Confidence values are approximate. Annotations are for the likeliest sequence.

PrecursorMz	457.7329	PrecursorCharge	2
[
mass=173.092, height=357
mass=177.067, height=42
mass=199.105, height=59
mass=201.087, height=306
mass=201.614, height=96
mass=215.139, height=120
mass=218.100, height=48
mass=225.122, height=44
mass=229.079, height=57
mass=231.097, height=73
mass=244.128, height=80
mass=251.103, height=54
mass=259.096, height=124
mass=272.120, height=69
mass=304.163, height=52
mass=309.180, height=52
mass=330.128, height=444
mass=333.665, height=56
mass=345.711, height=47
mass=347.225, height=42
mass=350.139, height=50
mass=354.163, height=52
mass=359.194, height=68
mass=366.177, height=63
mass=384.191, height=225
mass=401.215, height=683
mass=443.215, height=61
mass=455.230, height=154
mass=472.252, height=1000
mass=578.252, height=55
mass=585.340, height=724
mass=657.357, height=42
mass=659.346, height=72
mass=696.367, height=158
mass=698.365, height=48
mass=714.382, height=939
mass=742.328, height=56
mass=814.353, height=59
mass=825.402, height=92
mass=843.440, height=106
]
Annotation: y2 +ER (304.163); y3 +P (401.215); y4 +A (472.252); y5 +L (585.340); y6 +E (714.382); b2 +AE (201.087); b3 +E (330.128); b4 +L (443.215); y3-NH3 (384.191); y4-NH3 (455.230); y6-H2O (696.367); y7-H2O (825.402); a2 (173.092); internal EE-CO (231.097); internal EE (259.096)
ID: AEELAPER
P(correct): 99%
Elemental formula: C38H63N11O15
Intensity explained: 78%
Precursor neutral mass: 913.451 Da

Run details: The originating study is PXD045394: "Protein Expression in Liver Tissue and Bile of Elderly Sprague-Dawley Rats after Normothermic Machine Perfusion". Sample: Rattus norvegicus. The sample: strain: Sprague-Dawley; material: liver tissue. The peptides come from proteins digested with trypsin. Mass spectrometer: impact II.